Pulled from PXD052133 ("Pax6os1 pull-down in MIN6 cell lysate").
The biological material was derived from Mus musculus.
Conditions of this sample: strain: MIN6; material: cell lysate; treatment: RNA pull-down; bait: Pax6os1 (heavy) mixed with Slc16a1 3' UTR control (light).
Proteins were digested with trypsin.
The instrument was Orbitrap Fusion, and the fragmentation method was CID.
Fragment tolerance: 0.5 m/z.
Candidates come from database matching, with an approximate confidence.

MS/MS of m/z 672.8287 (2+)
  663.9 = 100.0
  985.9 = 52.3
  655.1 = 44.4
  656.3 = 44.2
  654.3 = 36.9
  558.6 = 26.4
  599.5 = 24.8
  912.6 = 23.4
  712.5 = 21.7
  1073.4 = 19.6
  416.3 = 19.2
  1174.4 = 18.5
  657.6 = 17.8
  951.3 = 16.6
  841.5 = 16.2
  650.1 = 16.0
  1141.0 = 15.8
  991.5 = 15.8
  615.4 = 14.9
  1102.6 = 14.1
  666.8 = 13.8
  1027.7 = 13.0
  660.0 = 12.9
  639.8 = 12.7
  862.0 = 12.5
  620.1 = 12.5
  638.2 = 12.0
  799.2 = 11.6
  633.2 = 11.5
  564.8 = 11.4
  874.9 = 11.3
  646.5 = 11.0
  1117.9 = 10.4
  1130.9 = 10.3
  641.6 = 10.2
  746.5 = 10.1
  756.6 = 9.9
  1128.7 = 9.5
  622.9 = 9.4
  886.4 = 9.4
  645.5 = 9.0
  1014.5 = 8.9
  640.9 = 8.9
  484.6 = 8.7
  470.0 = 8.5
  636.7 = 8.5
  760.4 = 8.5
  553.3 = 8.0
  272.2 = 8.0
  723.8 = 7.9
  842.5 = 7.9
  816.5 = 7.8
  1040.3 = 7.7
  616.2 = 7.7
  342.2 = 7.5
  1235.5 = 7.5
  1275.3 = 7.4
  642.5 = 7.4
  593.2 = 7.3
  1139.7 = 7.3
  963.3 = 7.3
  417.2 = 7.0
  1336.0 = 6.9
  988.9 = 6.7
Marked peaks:
y2: 272.2
y5: 599.5
y6: 712.5
y7: 841.5
y8: 912.6
y9: 1027.7
y10: 1128.7
y10(2+): 564.8
b7: 746.5
b6-18: 615.4
precursor-18(2+): 663.9
b6-18 isotope: 616.2
y7 isotope: 842.5
Rank 1: TDTDAELDLVSR[Label:13C(6)15N(4)] (secure)
Molecular formula: C48[13C]6H91N11[15N]4O24 | Monoisotopic mass: 1343.6444 Da | Mass error: -1.2 ppm | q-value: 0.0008 | From protein: C-1-tetrahydrofolate synthase, cytoplasmic (Mthfd1, Q922D8) | Position in protein: 761-772 | Protein's organism: Mus musculus | Observed mass: 1343.643 Da